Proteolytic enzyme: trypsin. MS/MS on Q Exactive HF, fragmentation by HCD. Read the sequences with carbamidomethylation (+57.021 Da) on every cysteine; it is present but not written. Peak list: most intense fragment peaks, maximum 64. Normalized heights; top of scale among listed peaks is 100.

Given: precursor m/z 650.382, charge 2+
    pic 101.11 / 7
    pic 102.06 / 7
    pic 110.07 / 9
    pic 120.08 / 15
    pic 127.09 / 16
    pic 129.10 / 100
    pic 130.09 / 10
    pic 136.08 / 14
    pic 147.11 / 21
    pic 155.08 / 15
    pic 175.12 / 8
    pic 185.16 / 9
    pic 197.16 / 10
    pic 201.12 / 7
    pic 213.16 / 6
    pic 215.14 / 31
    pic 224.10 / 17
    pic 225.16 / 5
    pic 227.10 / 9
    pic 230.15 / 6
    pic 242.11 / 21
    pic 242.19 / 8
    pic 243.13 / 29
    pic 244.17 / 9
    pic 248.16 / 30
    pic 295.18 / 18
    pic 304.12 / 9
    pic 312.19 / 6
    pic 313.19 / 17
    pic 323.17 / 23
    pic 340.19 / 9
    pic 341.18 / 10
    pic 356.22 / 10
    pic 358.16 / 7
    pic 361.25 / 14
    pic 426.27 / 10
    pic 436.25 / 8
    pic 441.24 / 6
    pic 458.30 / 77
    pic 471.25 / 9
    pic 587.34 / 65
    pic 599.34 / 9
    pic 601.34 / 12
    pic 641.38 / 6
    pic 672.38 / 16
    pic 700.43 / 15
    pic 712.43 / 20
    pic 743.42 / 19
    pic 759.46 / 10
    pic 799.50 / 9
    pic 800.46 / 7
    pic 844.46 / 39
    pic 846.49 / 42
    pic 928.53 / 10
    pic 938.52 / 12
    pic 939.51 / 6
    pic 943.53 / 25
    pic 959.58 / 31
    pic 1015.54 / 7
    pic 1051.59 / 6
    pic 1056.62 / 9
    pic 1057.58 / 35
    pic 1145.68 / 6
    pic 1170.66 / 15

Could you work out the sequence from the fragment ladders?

The precursor has m/z 650.382 and charge 2+, which gives a neutral mass of 1298.749 Da.

y ladder from the C-terminus, baseline water + proton = 19.018:
y1 147.11: +128.09 = K
y2 248.16: +101.05 = T
y3 361.25: +113.09 = L/I
y4 458.30: +97.05 = P
y 759.46: +301.16 = a gap of unknown composition
y 846.49: +87.03 = S
y 959.58: +113.09 = L/I
y 1145.68: +186.10 = a gap that may be S + V (this step gives no order)
From the last y ion to the intact peptide (MH+): 154.08 = a gap that may be G + P (this step gives no order)

b ions in order from the N-terminus, measured from a proton (1.007):
b2 155.08: +154.07 = a gap that may be G + P (this step gives no order)
b3 242.11: +87.03 = S
b4 341.18: +99.07 = V
b 939.51: +598.33 = a gap of unknown composition
What is left from the last b ion to MH+ less water: 342.24 = a gap of unknown composition

Reading, N- to C-terminus: <gap 154.07>SVLS<gap 301.16>PLTK (unresolved stretches are given as masses). Leu and Ile weigh the same, so both are written L.

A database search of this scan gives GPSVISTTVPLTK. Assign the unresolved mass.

154.07 = GP (calculated 154.074)
301.16 = TTV (calculated 301.164)
Calculated mass 1298.745 Da; observed 1298.749 Da.

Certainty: 99%
Fragment assignments: 129.10 is y1-H2O; 458.30 is y4; 846.49 is y8; 959.58 is y9; 248.16 is y2; 323.17 is b4-H2O; 242.11 is b3; 147.11 is y1; 313.19 is a4; 224.10 is b3-H2O; 127.09 is a2; 155.08 is b2; 361.25 is y3; 341.18 is b4; 759.46 is y7; 130.09 is y1-NH3; 436.25 is b5-H2O; 101.11 is immonium K; 641.38 is precursor-H2O++; 312.19 is int. PLT; 939.51 is b10; 1145.68 is y11; 230.15 is y2-H2O
Likely also present: KLEEVIPELTK (2+, m/z 649.88): 242.19 is b2; 587.34 is y5; 599.34 is b5; 700.43 is y6; 712.43 is b6; 799.50 is y7; 928.53 is y8; 938.52 is b8; 1057.58 is y9; 1170.66 is y10